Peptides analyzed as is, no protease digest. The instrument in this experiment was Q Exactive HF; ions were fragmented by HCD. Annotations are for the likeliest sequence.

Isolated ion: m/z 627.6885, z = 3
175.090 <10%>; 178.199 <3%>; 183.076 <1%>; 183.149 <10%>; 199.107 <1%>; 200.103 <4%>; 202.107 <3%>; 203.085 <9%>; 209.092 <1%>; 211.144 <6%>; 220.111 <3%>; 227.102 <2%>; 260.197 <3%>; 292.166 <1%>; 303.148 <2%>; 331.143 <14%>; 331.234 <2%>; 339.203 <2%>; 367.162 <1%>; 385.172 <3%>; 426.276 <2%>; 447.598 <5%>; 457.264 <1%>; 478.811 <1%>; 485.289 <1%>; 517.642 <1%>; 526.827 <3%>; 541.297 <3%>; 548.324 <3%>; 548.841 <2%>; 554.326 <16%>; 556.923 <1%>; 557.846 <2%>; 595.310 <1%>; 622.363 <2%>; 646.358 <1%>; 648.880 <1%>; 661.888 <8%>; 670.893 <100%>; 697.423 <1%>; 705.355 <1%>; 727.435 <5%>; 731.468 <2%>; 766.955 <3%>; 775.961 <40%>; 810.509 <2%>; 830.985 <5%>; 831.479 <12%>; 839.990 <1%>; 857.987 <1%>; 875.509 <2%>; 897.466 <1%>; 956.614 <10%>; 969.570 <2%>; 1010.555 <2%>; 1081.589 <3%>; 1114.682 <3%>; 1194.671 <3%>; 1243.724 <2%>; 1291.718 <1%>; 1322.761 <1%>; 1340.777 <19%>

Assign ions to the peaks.
a2 at 175.090; internal PI-28 at 183.149; internal TP at 199.107; internal AQ at 200.103; b2 at 203.085; internal PE-18 at 209.092; internal PI at 211.144; internal PE at 227.102; y2 at 260.197; a3 at 303.148; b3 at 331.143; y3 at 331.234; internal QPI at 339.203; internal PEGT at 385.172; y9^2 at 478.811; y15^3 at 517.642; y11-18^2 at 548.841; y11^2 at 557.846; internal PIPEGT at 595.310; y12^2 at 622.363; y13-18^2 at 661.888; y13^2 at 670.893; y14^2 at 727.435; y7 at 731.468; y15-18^2 at 766.955; y15^2 at 775.961; y16-18^2 at 830.985; y16-17^2 at 831.479; y16^2 at 839.990; y17^2 at 875.509; y9 at 956.614; y11 at 1114.682; y12 at 1243.724; y13-18 at 1322.761; y13 at 1340.777

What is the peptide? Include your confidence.
MAQPIPEGTPKSTVLALK (secure)